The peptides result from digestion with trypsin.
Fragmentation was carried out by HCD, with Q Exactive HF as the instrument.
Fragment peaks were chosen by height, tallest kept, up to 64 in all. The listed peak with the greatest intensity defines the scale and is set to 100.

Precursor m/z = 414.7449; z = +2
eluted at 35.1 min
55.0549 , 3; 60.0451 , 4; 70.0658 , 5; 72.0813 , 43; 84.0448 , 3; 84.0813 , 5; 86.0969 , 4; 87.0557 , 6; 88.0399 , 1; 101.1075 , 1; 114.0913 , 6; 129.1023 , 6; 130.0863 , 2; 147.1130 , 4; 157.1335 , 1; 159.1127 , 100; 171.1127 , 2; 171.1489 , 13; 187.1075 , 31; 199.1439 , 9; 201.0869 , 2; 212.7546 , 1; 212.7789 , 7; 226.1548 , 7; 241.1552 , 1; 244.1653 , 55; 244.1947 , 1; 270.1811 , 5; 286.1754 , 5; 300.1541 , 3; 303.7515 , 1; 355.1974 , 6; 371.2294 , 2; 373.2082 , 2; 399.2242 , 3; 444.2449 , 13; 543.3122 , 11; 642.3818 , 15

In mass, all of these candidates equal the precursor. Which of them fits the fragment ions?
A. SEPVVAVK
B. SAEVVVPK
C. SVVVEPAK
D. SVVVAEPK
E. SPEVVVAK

SVVVAEPK, listed as D. Matched b and y ions: 2 for A, 3 for B, 7 for C, 9 for D and 2 for E.

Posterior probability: 0.99
Peak annotations:
60.0451: a(1)
70.0658: immonium P
72.0813: immonium V
84.0448: immonium E-18
84.0813: immonium K-17
101.1075: immonium K
129.1023: y(1)-18
130.0863: y(1)-17
147.1130: y(1)
159.1127: a(2)
171.1127: internal VA
171.1489: internal VV-28
187.1075: b(2)
199.1439: internal VV
201.0869: internal AE
226.1548: y(2)-18
244.1653: y(2)
270.1811: internal VVA
286.1754: b(3)
300.1541: internal VAE
355.1974: y(3)-18
371.2294: y(7)(2+)
373.2082: y(3)
399.2242: internal VVAE
444.2449: y(4)
543.3122: y(5)
642.3818: y(6)